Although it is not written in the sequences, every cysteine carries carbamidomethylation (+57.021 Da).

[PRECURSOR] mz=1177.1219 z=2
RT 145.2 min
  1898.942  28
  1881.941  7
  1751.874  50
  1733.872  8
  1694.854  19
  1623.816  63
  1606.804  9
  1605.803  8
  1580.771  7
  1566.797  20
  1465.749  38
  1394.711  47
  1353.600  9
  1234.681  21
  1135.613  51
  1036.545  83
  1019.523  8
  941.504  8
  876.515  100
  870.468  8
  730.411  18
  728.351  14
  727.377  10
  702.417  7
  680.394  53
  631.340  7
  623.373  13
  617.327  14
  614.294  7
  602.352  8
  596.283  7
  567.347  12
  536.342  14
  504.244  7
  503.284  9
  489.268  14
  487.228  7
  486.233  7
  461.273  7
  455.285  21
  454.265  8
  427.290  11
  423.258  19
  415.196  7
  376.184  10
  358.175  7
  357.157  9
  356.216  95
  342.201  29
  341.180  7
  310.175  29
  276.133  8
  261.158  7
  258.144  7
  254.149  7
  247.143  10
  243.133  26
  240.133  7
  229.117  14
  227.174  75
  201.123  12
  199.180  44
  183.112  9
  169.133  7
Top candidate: ILEVFGAGTACVVCPVGSLLYK
Reliability: near certain, 99%
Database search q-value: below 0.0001 | Protein match: Branched-chain-amino-acid aminotransferase (BCAT2, A0A671XD21) | Location: 377-398 | Order not shown by the fragments: P15-V16, Y21-K22
Fragment ions:
- 183.112: internal SL-H2O
- 199.180: a2
- 201.123: internal SL
- 227.174: b2
- 229.117: internal EV
- 240.133: internal GSL-H2O
- 243.133: internal LE
- 247.143: internal VF
- 254.149: internal PVG
- 258.144: internal GSL
- 276.133: internal FGA
- 310.175: y2
- 341.180: internal PVGS
- 342.201: internal LEV
- 356.216: b3
- 357.157: internal VCP
- 358.175: internal EVF-H2O
- 376.184: internal EVF
- 423.258: y3
- 427.290: a4
- 454.265: internal PVGSL
- 455.285: b4
- 489.268: internal LEVF
- 536.342: y4
- 567.347: internal PVGSLL
- 602.352: b5
- 623.373: y5
- 680.394: y6
- 702.417: a7
- 730.411: b7
- 870.468: b9-H2O
- 876.515: y8
- 941.504: b10-H2O
- 1019.523: y9-NH3
- 1036.545: y9
- 1135.613: y10
- 1234.681: y11
- 1394.711: y12
- 1465.749: y13
- 1566.797: y14
- 1605.803: y15-H2O
- 1606.804: y15-H2O isotope
- 1623.816: y15
- 1694.854: y16
- 1733.872: y17-H2O
- 1751.874: y17
- 1898.942: y18

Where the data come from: Source organism: Sparus aurata. Sample conditions: material: skin mucus; treatment: hypoxia. Digestion: trypsin. The mass spectrometer used for acquisition was Q Exactive.